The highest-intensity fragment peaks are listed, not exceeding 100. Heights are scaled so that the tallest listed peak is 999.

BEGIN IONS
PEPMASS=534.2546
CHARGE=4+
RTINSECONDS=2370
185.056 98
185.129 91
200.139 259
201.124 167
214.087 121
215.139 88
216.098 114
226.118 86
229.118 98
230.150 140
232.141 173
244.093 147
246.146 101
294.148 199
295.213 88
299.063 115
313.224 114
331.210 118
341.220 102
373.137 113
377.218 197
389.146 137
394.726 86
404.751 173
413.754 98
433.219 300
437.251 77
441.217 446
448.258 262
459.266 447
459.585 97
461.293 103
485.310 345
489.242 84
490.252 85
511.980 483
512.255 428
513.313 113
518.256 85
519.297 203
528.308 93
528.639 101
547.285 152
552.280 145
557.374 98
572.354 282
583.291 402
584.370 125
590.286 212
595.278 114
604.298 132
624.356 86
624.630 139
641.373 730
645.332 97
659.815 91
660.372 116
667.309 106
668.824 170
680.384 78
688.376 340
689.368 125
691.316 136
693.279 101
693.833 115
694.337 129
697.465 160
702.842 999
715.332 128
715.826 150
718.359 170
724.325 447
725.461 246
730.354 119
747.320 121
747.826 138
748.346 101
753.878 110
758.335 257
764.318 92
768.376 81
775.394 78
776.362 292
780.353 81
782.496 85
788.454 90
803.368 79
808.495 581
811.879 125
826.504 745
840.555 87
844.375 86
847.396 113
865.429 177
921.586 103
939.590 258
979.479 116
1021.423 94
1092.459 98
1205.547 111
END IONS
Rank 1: AKLAEQAERYEDM[Oxidation]AAFM[Oxidation]K (confident, 99%)
Mods: oxidation on M13 and oxidation on M17
Molecular formula: C91H144N24O31S2
Share of listed intensity explained: 27%
Bonds covered: 9 of 17
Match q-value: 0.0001
Measured neutral mass: 2132.989 Da
Residues the ladder does not order: A1-K2, A4-Q6, A7-E11, M17-K18
Fragment matches:
- 200.14: b2
- 230.15: y2-CH4SO
- 294.15: y2
- 295.21: b3-H2O
- 313.22: b3
- 377.22: y3-CH4SO
- 441.22: y3
- 448.26: y4-CH4SO
- 512.26: y4
- 518.26: parent-CH4SO^4
- 583.29: y5
- 645.33: b11^2
- 693.83: b12-H2O^2
- 694.34: b12-H2O^2 isotope
- 702.84: b12^2
- 747.32: y12^2
- 747.83: y12^2 isotope
- 776.36: b13^2
- 803.37: b14-NH3^2
- 811.88: b14^2
- 847.40: b15^2

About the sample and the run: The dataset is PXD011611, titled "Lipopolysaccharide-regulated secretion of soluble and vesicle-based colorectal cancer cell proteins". Sample species: Homo sapiens. Experimental condition: health: colorectal cancer. The enzyme used for digestion was trypsin. Mass spectrometer Q Exactive, fragmentation HCD.